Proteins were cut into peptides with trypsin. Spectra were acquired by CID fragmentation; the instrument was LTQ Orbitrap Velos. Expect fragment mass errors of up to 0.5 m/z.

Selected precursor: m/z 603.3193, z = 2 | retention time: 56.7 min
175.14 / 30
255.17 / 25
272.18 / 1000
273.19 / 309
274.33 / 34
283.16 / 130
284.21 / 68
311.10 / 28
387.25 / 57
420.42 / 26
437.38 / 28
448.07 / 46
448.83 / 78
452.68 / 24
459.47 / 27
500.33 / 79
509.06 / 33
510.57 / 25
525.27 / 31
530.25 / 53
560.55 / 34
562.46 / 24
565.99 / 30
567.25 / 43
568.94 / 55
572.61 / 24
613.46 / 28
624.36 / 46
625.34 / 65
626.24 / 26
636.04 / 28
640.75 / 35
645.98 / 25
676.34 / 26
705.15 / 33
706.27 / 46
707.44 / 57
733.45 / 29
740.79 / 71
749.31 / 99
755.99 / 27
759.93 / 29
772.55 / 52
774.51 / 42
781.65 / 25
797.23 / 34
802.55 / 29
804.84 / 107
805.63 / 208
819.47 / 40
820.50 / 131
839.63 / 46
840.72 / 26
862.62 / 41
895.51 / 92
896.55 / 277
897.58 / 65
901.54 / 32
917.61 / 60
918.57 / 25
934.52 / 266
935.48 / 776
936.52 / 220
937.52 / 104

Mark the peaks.
175.14 = y_1 | 255.17 = y_2-17 | 272.18 = y_2 | 283.16 = a_2 | 311.10 = b_2 | 387.25 = y_3 | 500.33 = y_4 | 613.46 = y_5 | 802.55 = b_7-17 | 819.47 = b_7 | 820.50 = y_7-18 | 895.51 = y_8 | 934.52 = b_8

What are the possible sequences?
FYGPQLIDPR
Estimated confidence: 99%
Runners-up: none

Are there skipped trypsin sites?
No site was missed.

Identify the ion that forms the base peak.
That peak, m/z 272.18, is y_2: the last 2 residues (PR), charge 1+.

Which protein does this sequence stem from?
Angiotensin-converting enzyme (LOC100515049, A0A5G2RC85), residues 261 to 270 (other genes whose proteins hold it: 9).

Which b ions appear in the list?
b2, b7 and b8.